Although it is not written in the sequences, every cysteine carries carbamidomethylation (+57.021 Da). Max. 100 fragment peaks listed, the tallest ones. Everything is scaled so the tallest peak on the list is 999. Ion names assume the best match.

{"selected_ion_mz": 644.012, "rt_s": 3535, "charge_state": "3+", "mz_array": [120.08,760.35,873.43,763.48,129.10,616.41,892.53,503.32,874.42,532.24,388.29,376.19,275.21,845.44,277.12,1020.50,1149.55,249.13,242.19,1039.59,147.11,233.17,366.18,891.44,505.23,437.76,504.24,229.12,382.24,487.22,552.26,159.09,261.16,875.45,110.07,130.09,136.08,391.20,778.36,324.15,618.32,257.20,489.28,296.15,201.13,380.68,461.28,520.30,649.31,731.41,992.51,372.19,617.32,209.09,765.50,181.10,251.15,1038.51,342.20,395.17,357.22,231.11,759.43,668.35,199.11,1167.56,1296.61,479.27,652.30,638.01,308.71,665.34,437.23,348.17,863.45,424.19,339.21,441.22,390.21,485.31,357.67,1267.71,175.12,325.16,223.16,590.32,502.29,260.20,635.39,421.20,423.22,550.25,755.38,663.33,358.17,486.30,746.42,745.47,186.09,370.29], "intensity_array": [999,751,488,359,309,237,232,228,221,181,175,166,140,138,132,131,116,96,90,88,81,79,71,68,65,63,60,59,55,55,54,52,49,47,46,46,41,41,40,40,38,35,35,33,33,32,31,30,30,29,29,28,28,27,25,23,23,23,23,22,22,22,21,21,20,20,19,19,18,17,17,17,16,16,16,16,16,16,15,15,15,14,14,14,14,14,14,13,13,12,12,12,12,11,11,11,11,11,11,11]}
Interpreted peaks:
147.11 → y1
275.21 → y2
388.29 → y3
503.32 → y4
616.41 → y5
308.71 → y5²⁺
763.48 → y6
382.24 → y6²⁺
892.53 → y7
1039.59 → y8
520.30 → y8²⁺
1267.71 → y10
759.43 → y12²⁺
550.25 → b4
663.33 → b5
778.36 → b6
891.44 → b7
1038.51 → b8
1167.56 → b9
129.10 → y1-H2O
130.09 → y1-NH3
257.20 → y2-H2O
370.29 → y3-H2O
485.31 → y4-H2O
486.30 → y4-NH3
745.47 → y6-H2O
437.76 → y7-H2O²⁺
209.09 → b2-H2O
395.17 → b3-H2O
532.24 → b4-H2O
760.35 → b6-H2O
380.68 → b6-H2O²⁺
873.43 → b7-H2O
1020.50 → b8-H2O
1149.55 → b9-H2O
1296.61 → b10-H2O
199.11 → a2
863.45 → a7
638.01 → precursor-H2O³⁺
201.13 → int(LD-CO)
223.16 → int(HL-CO)
229.12 → int(LD)
233.17 → int(IF-CO)
242.19 → int(LK)
249.13 → int(FE-CO)
251.15 → int(HL)
261.16 → int(IF)
277.12 → int(FE)
296.15 → int(WH-CO)
324.15 → int(WH)
342.20 → int(LDI)
357.22 → int(DLK)
366.18 → int(HLD)
372.19 → int(IFE-H2O)
376.19 → int(DIF)
390.21 → int(IFE)
421.20 → int(PWH)
424.19 → int(FEF)
437.23 → int(WHL)
479.27 → int(HLDI)
489.28 → int(LDIF)
505.23 → int(DIFE)
552.26 → int(WHLD)
649.31 → int(PWHLD)
110.07 → imm. H
120.08 → imm. F
159.09 → imm. W
Proposed sequence: EPWHLDIFEFLDLKK - 0.99
PTMs: none
Chemical formula: C94H136N20O24
Theoretical neutral mass: 1929.0036 Da
Bond coverage: 12 of 14
Protein's organism: Homo sapiens
Precursor neutral mass: 1929.014 Da

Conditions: Biological source: Homo sapiens. Which fragmentation method? HCD.